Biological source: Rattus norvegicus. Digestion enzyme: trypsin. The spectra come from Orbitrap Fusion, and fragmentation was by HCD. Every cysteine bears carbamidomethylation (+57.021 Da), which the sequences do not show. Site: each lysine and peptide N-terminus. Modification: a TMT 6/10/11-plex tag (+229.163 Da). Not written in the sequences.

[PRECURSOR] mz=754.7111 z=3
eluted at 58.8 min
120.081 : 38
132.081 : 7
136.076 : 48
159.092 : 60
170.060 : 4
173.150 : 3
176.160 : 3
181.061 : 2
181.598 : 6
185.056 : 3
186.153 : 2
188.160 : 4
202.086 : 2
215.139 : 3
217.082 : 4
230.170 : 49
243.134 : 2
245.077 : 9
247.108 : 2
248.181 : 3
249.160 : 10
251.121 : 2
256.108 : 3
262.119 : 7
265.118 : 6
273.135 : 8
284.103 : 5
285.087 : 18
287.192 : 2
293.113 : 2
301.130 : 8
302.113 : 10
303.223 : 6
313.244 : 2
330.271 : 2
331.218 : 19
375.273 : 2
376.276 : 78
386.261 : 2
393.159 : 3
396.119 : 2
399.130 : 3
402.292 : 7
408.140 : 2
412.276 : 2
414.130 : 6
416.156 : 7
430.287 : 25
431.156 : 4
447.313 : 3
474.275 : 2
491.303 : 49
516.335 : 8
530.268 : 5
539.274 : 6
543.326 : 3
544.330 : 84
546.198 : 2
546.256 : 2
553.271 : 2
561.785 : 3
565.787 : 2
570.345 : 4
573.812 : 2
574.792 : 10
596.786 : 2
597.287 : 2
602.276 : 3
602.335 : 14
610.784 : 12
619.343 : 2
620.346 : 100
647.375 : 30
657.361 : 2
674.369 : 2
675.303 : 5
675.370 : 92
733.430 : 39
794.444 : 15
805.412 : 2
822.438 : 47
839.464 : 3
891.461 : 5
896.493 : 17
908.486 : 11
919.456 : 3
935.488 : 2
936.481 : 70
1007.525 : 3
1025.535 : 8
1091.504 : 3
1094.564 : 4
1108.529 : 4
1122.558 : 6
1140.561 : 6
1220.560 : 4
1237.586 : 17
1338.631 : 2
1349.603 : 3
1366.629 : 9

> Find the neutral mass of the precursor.
2261.111 Da, from (m/z − 1.00728) × 3.

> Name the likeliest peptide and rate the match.
TVNMFNWDEYIEDK
Reliability: 0.99
Next best: none found

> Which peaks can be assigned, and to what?
120.081: imm. F, 136.076: imm. Y, 159.092: imm. W, 215.139: internal IE-CO, 217.082: internal DE-CO, 230.170: whole tag, 243.134: internal IE, 245.077: internal DE, 262.119: internal FN, 265.118: internal EY-CO, 273.135: internal NW-CO, 293.113: internal EY, 301.130: internal NW, 302.113: internal WD, 303.223: a1, 331.218: b1, 376.276: y1, 393.159: internal NMF, 402.292: a2, 408.140: internal DEY, 412.276: b2-H2O, 416.156: internal NWD, 430.287: b2, 431.156: internal WDE, 474.275: y2-NH3, 491.303: y2, 516.335: a3, 544.330: b3, 561.785: y7-H2O(2+), 602.335: y3-H2O, 620.346: y3, 647.375: a4, 657.361: b4-H2O, 675.370: b4, 733.430: y4, 794.444: a5, 805.412: b5-NH3, 822.438: b5, 896.493: y5, 908.486: a6, 919.456: b6-NH3, 936.481: b6, 1007.525: y6-H2O, 1025.535: y6, 1094.564: a7, 1122.558: b7, 1140.561: y7, 1220.560: b8-NH3, 1237.586: b8, 1338.631: a9, 1349.603: b9-NH3, 1366.629: b9

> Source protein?
Sodium channel protein type 2 subunit alpha (Scn2a, P04775), residues 310 to 323; it is shared, with other genes numbering 1.

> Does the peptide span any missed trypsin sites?
There are none.